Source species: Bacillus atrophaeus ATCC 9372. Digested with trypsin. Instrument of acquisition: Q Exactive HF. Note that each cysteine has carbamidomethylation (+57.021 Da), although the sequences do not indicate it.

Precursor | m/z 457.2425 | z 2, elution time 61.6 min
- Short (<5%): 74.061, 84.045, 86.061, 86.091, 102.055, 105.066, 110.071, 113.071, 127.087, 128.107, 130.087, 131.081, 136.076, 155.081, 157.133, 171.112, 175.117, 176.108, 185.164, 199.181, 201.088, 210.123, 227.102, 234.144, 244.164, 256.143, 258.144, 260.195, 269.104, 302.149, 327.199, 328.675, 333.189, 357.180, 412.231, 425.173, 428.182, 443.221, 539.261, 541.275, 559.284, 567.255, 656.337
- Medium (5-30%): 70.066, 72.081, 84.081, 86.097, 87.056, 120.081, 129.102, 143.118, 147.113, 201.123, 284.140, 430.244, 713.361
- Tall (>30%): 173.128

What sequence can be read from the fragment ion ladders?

Precursor m/z = 457.2425, charge = 2+, neutral mass = 912.470 Da.

From a start of water plus a proton (19.018), the y ions read from the C-terminal end:
y1 147.113: +128.095 = K
y2 333.189: +186.076 = W
y3 430.244: +97.055 = P
y4 559.284: +129.040 = E
y5 656.337: +97.053 = P
y6 713.361: +57.024 = G
From the last y ion to the whole peptide (MH+): 200.12 = a mass that would fit L/I + S, or T + V

From the N-terminus, the b series, with one proton (1.007) as its origin:
b2 201.123: +200.116 = a mass that would fit L/I + S, or T + V
b3 258.144: +57.021 = G

Combined: [200.116 Da]GPEPWK. These steps give only the mass of each gap.

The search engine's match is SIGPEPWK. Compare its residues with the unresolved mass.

200.116 = SI (calculated 200.116)
Total: 912.471 Da calculated, 912.470 Da from the precursor.

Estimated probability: 0.99
Fragment matches: 147.113 = y_1; 333.189 = y_2; 430.244 = y_3; 559.284 = y_4; 656.337 = y_5; 328.675 = y_5 2+; 713.361 = y_6; 357.180 = y_6 2+; 201.123 = b_2; 258.144 = b_3; 129.102 = y_1-H2O; 130.087 = y_1-NH3; 412.231 = y_3-H2O; 541.275 = y_4-H2O; 173.128 = a_2; 127.087 = int. GP-CO; 143.118 = int. IG-CO; 155.081 = int. GP; 171.112 = int. IG; 227.102 = int. PE; 256.143 = int. PW-CO; 284.140 = int. PW; 70.066 = immonium P; 84.045 = immonium E-H2O; 84.081 = immonium K-NH3; 86.097 = immonium L/I; 102.055 = immonium E